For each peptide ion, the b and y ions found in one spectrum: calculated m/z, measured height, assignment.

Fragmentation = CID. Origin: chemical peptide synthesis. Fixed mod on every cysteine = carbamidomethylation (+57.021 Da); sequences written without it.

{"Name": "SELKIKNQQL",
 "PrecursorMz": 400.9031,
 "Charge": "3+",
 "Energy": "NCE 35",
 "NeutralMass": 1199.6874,
 "mz_values": [132.1019, 217.0819, 229.6341, 260.1605, 286.1761, 315.6821, 330.1660, 350.2236, 372.2242, 388.2191, 407.2451, 436.2716, 458.2609, 471.2744, 492.8137, 502.2620, 535.3036, 557.3350, 571.3450, 630.3569, 699.4399, 743.4410, 813.4828, 871.5359, 941.5414],
 "intensity_values": [7, 36, 1, 3, 1, 2, 2, 1, 1, 1, 1, 5, 1, 5, 100, 2, 30, 4, 1, 3, 1, 1, 1, 1, 1],
 "ion": ["y1+", "b2+", "b4++", "y2+", "b5++", "y5++", "b3+", "b6++", "y6++", "y3+", "b7++", "y7++", "b4+", "b8++", "y8++", "y4+", "b9++", "y9++", "b5+", "y5+", "b6+", "y6+", "b7+", "y7+", "b8+"]}

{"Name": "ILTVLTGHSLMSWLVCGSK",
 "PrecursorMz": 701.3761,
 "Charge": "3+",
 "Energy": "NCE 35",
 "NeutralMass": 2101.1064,
 "mz_values": [226.1021, 227.1754, 234.1448, 291.1663, 328.2231, 332.1783, 418.2554, 425.2180, 427.2915, 451.1969, 461.7715, 468.7340, 518.3135, 534.2543, 540.3755, 550.2654, 583.8337, 590.7963, 627.3497, 634.3123, 641.4232, 663.3494, 702.8417, 720.3894, 731.3525, 781.8763, 826.4656, 835.5036, 838.4184, 849.4287, 887.9526, 922.5356, 936.4608, 1035.6198, 1067.5012, 1166.6602, 1180.5853, 1253.6923, 1267.6173, 1404.6763, 1439.7715, 1461.6978, 1552.8556, 1651.9241],
 "intensity_values": [1, 6, 2, 15, 3, 1, 1, 8, 7, 38, 4, 13, 17, 11, 6, 100, 14, 3, 18, 3, 7, 70, 1, 29, 20, 14, 52, 3, 33, 25, 17, 8, 40, 21, 16, 17, 1, 9, 1, 1, 4, 1, 1, 1],
 "ion": ["y4++", "b2+", "y2+", "y3+", "b3+", "y6++", "b8++", "y7++", "b4+", "y4+", "b9++", "y8++", "b10++", "y9++", "b5+", "y5+", "b11++", "y10++", "b12++", "y11++", "b6+", "y6+", "y12++", "b13++", "y13++", "y14++", "b15++", "b8+", "y15++", "y7+", "y16++", "b9+", "y8+", "b10+", "y9+", "b11+", "y10+", "b12+", "y11+", "y12+", "b13+", "y13+", "b14+", "b15+"]}

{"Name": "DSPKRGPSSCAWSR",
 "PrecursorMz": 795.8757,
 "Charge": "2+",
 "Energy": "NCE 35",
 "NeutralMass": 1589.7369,
 "mz_values": [262.1510, 300.1190, 413.2143, 427.1847, 428.2140, 448.2303, 456.7303, 475.7111, 504.2218, 519.2674, 536.7457, 572.2642, 582.2723, 584.3151, 641.3365, 646.3198, 665.3038, 679.2980, 694.8463, 708.8199, 738.3622, 738.3893, 766.3301, 825.4213, 853.3621, 912.4534, 950.4149, 1007.4363, 1072.4840, 1143.5211, 1163.5375, 1329.6005, 1388.6852, 1416.6324],
 "intensity_values": [1, 1, 1, 1, 1, 1, 1, 1, 1, 1, 1, 1, 1, 1, 1, 1, 1, 1, 4, 1, 100, 100, 2, 1, 1, 1, 2, 5, 1, 1, 1, 1, 1, 1],
 "ion": ["y2+", "b3+", "b8++", "y7++", "b4+", "y3+", "b9++", "y8++", "y9++", "y4+", "b10++", "b11++", "y10++", "b5+", "b6+", "y11++", "b12++", "y5+", "y12++", "b13++", "y13++", "b7+", "y6+", "b8+", "y7+", "b9+", "y8+", "y9+", "b10+", "b11+", "y10+", "b12+", "y12+", "b13+"]}

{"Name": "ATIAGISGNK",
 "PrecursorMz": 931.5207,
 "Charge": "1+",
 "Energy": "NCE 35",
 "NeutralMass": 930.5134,
 "mz_values": [286.1761, 318.1772, 357.2133, 405.2092, 414.2347, 518.2933, 527.3188, 575.3148, 614.3508, 646.3519, 671.3723, 759.4359, 785.4152, 860.4836],
 "intensity_values": [4, 10, 2, 100, 12, 23, 13, 88, 16, 94, 12, 45, 11, 7],
 "ion": ["b3+", "y3+", "b4+", "y4+", "b5+", "y5+", "b6+", "y6+", "b7+", "y7+", "b8+", "y8+", "b9+", "y9+"]}

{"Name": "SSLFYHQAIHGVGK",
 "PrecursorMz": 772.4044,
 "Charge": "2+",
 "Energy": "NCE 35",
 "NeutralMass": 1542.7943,
 "mz_values": [288.1554, 303.2027, 341.2057, 360.2242, 405.2350, 432.2060, 435.2238, 473.7645, 497.2831, 524.2665, 555.2961, 592.7960, 598.2871, 610.3671, 621.3067, 628.8304, 670.8409, 681.4042, 685.3724, 699.3517, 735.3461, 809.4628, 863.4046, 934.4418, 946.5217, 1047.5258, 1109.5851, 1184.5847, 1241.6062, 1256.6534, 1340.6746, 1397.6960],
 "intensity_values": [7, 7, 1, 31, 7, 3, 12, 15, 44, 5, 19, 23, 18, 25, 80, 59, 54, 52, 44, 58, 40, 37, 36, 31, 100, 62, 46, 57, 15, 10, 32, 18],
 "ion": ["b3+", "y3+", "y7++", "y4+", "y8++", "b7++", "b4+", "y9++", "y5+", "b9++", "y10++", "b10++", "b5+", "y6+", "b11++", "y11++", "b12++", "y7+", "y12++", "b13++", "b6+", "y8+", "b7+", "b8+", "y9+", "b9+", "y10+", "b10+", "b11+", "y11+", "b12+", "b13+"]}

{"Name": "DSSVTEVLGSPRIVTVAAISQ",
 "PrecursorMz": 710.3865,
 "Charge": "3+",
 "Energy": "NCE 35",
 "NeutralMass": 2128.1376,
 "mz_values": [234.1084, 290.0983, 347.1925, 389.1667, 418.2296, 489.2667, 490.2144, 529.3218, 577.8482, 614.8120, 619.2570, 621.3643, 649.8750, 671.3541, 718.3254, 755.9512, 771.4121, 788.4512, 820.4725, 820.9464, 831.4094, 856.4649, 870.9963, 888.4309, 891.9835, 901.5353, 920.5306, 948.5255, 975.4630, 992.0415, 1007.5626, 1072.5157, 1241.7212, 1341.7009, 1440.7693, 1782.9596],
 "intensity_values": [20, 1, 6, 2, 4, 7, 2, 2, 13, 7, 4, 19, 18, 12, 2, 2, 2, 3, 7, 7, 12, 24, 19, 13, 64, 7, 5, 100, 7, 46, 1, 1, 1, 1, 1, 1],
 "ion": ["y2+", "b3+", "y3+", "b4+", "y4+", "y5+", "b5+", "y10++", "y11++", "b12++", "b6+", "y12++", "y13++", "b13++", "b7+", "y15++", "b15++", "y8+", "y16++", "b16++", "b8+", "b17++", "y17++", "b9+", "b18++", "y9+", "y18++", "b19++", "b10+", "b20++", "y20++", "b11+", "y12+", "b13+", "b14+", "b18+"]}

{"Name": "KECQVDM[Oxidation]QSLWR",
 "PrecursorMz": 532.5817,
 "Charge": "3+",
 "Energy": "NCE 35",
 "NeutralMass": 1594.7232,
 "mz_values": [175.1190, 181.1028, 237.6448, 258.1448, 273.6207, 281.1608, 323.1549, 345.1901, 361.1983, 380.6683, 418.7078, 454.1860, 474.2823, 476.2213, 518.2153, 525.7555, 546.2341, 561.3143, 561.7313, 589.7848, 618.2734, 645.3025, 669.8001, 689.3729, 711.3130, 734.3214, 760.3294, 836.4083, 907.3648, 951.4353, 1035.4233, 1050.5037, 1122.4554, 1235.5394],
 "intensity_values": [10, 1, 2, 3, 2, 2, 9, 6, 51, 7, 35, 38, 66, 54, 31, 7, 21, 100, 100, 5, 21, 45, 13, 36, 21, 2, 26, 9, 10, 12, 2, 1, 1, 1],
 "ion": ["y1+", "y2++", "y3++", "b2+", "b4++", "y4++", "b5++", "y5++", "y2+", "b6++", "y6++", "b7++", "y3+", "y7++", "b8++", "y8++", "b4+", "y4+", "b9++", "y9++", "b10++", "b5+", "y10++", "y5+", "b11++", "y11++", "b6+", "y6+", "b7+", "y7+", "b8+", "y8+", "b9+", "b10+"]}

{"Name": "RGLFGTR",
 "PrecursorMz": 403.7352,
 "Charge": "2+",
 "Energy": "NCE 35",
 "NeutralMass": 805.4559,
 "mz_values": [175.1190, 214.1299, 240.6319, 266.1555, 276.1666, 297.1739, 316.6794, 327.2139, 333.1881, 474.2823, 480.2565, 531.3038, 593.3406, 632.3515, 650.3621],
 "intensity_values": [83, 4, 3, 1, 8, 1, 16, 19, 14, 46, 29, 43, 26, 71, 100],
 "ion": ["y1+", "b2+", "y4++", "b5++", "y2+", "y5++", "b6++", "b3+", "y3+", "b4+", "y4+", "b5+", "y5+", "b6+", "y6+"]}

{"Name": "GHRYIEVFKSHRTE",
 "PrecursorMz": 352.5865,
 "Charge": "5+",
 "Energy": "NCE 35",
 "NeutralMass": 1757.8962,
 "mz_values": [148.0604, 172.0889, 176.0980, 181.4276, 195.0876, 203.1082, 210.4382, 249.1081, 253.1366, 271.6377, 285.8206, 302.1594, 314.1717, 315.1537, 335.1822, 377.5417, 378.6930, 379.2012, 405.2092, 428.2272, 452.2387, 452.7354, 470.2455, 502.2696, 504.2724, 514.2521, 522.2792, 537.9550, 542.2681, 565.8089, 566.7909, 567.9655, 623.3329, 627.3362, 629.3002, 677.8544, 704.8646, 756.3787, 757.3951, 855.4471, 1003.5320],
 "intensity_values": [5, 1, 2, 1, 5, 2, 1, 7, 1, 4, 5, 10, 21, 9, 43, 3, 100, 100, 12, 22, 1, 37, 4, 12, 7, 2, 1, 1, 3, 1, 4, 1, 1, 2, 11, 1, 1, 2, 1, 1, 1],
 "ion": ["y1+", "b4+++", "b3++", "y4+++", "b2+", "y3++", "y5+++", "y2+", "y6+++", "y4++", "b7+++", "y7+++", "b5++", "y5++", "y8+++", "b9+++", "b6++", "y6++", "y3+", "b7++", "b11+++", "y7++", "y11+++", "y8++", "b12+++", "b4+", "y12+++", "b13+++", "y4+", "b9++", "y9++", "y13+++", "y10++", "b5+", "y5+", "b11++", "y11++", "b6+", "y6+", "b7+", "y8+"]}

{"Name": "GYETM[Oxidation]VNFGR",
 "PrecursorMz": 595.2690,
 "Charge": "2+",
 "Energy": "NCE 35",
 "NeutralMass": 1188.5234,
 "mz_values": [175.1190, 221.0921, 232.1404, 350.1347, 370.1814, 379.2088, 420.7053, 451.1823, 485.2266, 493.2518, 566.7582, 592.3202, 598.2177, 697.2861, 739.3556, 811.3291, 840.4033, 958.3975, 969.4459, 1015.4189],
 "intensity_values": [3, 22, 33, 15, 1, 53, 10, 14, 37, 100, 3, 6, 1, 50, 39, 23, 94, 23, 26, 5],
 "ion": ["y1+", "b2+", "y2+", "b3+", "y6++", "y3+", "y7++", "b4+", "y8++", "y4+", "y9++", "y5+", "b5+", "b6+", "y6+", "b7+", "y7+", "b8+", "y8+", "b9+"]}